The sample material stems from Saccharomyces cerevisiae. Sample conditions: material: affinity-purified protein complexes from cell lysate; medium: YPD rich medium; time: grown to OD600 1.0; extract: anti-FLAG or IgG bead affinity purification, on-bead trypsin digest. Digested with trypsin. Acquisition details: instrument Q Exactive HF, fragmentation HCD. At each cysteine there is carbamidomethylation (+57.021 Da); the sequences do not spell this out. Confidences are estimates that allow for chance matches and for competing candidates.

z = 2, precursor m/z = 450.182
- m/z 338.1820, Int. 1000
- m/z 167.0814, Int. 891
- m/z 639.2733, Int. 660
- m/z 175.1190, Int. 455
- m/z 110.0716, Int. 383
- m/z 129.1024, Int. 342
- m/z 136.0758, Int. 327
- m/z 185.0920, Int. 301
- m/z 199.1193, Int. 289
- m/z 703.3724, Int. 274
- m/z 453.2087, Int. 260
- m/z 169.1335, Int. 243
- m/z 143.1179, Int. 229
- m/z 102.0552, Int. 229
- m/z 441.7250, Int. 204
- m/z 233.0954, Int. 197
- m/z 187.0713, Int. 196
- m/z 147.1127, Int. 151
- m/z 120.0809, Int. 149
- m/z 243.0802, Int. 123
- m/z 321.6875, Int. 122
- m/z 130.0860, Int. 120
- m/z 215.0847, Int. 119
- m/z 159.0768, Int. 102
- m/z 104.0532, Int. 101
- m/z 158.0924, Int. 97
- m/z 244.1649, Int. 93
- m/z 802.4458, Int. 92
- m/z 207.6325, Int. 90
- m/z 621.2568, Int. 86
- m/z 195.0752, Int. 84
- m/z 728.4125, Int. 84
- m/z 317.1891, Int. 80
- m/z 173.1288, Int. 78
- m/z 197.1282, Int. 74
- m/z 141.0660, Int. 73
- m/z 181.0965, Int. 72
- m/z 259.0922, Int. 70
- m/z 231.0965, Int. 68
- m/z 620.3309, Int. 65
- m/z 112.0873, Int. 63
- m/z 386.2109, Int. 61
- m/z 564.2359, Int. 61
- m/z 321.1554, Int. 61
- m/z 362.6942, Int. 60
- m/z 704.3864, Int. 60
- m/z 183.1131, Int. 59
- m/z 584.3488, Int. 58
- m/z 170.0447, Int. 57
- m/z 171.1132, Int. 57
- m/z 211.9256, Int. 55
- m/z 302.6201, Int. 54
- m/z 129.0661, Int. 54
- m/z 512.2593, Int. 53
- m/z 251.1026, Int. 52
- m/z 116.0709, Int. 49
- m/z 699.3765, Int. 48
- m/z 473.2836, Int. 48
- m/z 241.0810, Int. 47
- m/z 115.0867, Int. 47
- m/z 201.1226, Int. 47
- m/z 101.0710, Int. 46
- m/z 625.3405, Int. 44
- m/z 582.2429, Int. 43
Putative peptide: EMGEDYR
Probability correct: 0.99
Not ruled out: none close
Elemental formula: C36H54N10O15S | Matched intensity: 37% | Backbone bonds with an ion: 4 of 6 | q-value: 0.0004 | Neutral mass: 898.349 Da | Residues whose order the peaks leave open: E1-M2, G3-E4
Peak assignments:
y1	175.1190
y2	338.1820
y3	453.2087
y5	639.2733
y1-NH3	158.0924
y2-NH3	321.1554
y4-H2O	564.2359
y5-H2O	621.2568
b2-H2O	243.0802
a1	102.0552
a2	233.0954
Imm-M	104.0532
Imm-R-NH3	112.0873
Imm-Y	136.0758